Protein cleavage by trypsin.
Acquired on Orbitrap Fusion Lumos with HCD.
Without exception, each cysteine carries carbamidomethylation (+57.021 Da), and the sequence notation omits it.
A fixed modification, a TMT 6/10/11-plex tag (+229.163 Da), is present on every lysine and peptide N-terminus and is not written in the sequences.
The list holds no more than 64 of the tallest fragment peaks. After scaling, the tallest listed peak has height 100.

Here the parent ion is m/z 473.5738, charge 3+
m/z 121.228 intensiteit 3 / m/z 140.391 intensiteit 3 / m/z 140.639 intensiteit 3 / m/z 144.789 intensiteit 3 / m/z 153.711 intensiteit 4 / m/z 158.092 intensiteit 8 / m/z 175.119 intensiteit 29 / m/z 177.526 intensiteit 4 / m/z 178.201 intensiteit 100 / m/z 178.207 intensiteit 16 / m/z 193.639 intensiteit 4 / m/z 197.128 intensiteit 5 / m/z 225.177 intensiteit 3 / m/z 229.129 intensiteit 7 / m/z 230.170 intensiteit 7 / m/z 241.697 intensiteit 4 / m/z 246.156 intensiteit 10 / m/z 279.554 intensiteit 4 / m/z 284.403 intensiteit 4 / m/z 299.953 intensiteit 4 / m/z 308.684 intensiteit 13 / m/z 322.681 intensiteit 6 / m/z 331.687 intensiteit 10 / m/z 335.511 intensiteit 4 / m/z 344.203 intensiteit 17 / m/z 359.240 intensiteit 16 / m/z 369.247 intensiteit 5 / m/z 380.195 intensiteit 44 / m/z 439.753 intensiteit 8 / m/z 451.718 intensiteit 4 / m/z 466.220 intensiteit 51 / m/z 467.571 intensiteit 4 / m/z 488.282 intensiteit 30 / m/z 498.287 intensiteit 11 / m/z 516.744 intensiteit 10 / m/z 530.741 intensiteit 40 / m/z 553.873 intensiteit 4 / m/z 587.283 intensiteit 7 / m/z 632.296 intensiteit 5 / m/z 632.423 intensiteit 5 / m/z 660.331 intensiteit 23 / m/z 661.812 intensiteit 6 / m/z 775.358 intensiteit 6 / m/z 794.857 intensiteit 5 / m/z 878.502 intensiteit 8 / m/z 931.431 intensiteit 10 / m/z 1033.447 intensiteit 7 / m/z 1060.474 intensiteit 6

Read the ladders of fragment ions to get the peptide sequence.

The precursor ion (m/z 473.5738, charge 3+) has a neutral mass of 1417.700 Da.

Here is the y series, read from the C-terminus and starting from water plus a proton (19.018):
y1 175.119: +156.101 = R
y2 246.156: +71.037 = A
y3 359.240: +113.084 = L/I
y4 488.282: +129.042 = E
y6 660.331: +172.049 = possibly D + G
y7 775.358: +115.027 = D
y9 1033.447: +258.089 = a gap consistent with E + E
How far from the last y ion to MH+? 385.26 = R with the terminal +229.16

b series | from N-terminus | start H+ (1.007):
b? 931.431: +930.424 = an unread stretch
b? 1060.474: +129.043 = E
From the final b ion to the whole peptide (MH+ minus water): 340.22 = an unread stretch

These steps get as far as R[258.089 Da]D[172.049 Da]ELAR, leaving the gaps open. L stands for leucine or isoleucine, which have the same mass.

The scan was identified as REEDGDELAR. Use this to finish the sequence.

The gap of 258.089 is EE, calculated 258.085.
The gap of 172.049 is GD, calculated 172.048.
The peptide's calculated mass is 1417.700 Da.

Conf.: 0.99
Peak annotations:
b6++: 466.220
b4++: 380.195
b7++: 530.741
y4: 488.282
y1: 175.119
y6: 660.331
y3: 359.240
b2-NH3: 498.287
y2: 246.156
b6: 931.431
y1-NH3: 158.092
b8++: 587.283
whole tag: 230.170
y2-NH3: 229.129
y9: 1033.447
y7: 775.358
b7: 1060.474
b3++: 322.681
p-H2O+++: 467.571
b1++: 193.639